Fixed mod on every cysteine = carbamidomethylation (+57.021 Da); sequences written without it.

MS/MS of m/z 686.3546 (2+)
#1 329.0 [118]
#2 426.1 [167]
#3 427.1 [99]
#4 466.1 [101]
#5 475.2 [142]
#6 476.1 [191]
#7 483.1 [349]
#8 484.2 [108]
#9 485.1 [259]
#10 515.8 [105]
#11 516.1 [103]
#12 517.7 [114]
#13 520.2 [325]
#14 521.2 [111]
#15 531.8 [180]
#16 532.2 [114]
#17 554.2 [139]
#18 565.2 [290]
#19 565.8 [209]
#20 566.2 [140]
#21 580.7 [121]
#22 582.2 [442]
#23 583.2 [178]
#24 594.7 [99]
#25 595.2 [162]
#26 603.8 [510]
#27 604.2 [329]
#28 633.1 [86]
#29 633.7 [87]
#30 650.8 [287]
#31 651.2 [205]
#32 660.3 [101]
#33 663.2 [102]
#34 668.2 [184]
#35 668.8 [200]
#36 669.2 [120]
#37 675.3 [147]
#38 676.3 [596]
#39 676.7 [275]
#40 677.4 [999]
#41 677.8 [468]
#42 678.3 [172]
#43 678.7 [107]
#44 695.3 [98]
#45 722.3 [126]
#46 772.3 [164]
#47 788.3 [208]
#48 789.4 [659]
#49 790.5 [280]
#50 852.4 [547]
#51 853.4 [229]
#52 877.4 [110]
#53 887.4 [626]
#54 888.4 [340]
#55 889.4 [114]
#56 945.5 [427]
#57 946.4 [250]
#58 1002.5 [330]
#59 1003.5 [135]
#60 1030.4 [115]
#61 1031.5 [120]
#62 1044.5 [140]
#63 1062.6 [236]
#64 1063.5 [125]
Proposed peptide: AGLQDPNRPIGSF (0.99)
Modified residues: none
Calculated monoisotopic mass: 1370.6943 Da
Error: +0.3 ppm
Share of listed intensity explained: 47%
Bonds covered: 9 of 12
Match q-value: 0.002
Stretches of unproven order: G2-L3, P9-I10, G11-S12
Annotation:
520.2 → y(5)
676.3 → y(6)
887.4 → y(8)
1002.5 → y(9)
565.8 → y(10)++
650.8 → y(12)++
485.1 → b(5)
582.2 → b(6)
852.4 → b(8)
1062.6 → b(10)
603.8 → b(12)++
565.2 → b(6)-NH3
1044.5 → b(10)-H2O
677.4 → parent-H2O++
521.2 → y(5) M+1
583.2 → b(6) M+1
853.4 → b(8) M+1
888.4 → y(8) M+1
1003.5 → y(9) M+1
1063.5 → b(10) M+1

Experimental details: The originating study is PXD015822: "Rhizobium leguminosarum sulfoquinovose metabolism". The sample was taken from Rhizobium cf. leguminosarum. Recorded for this sample: material: whole cell lysate; treatment: sulfoquinovose. The digest was prepared with trypsin. Peptides were fragmented with CID and the spectra were recorded on LTQ Orbitrap Elite. Low-resolution MS/MS; allow 0.5 m/z on fragment masses.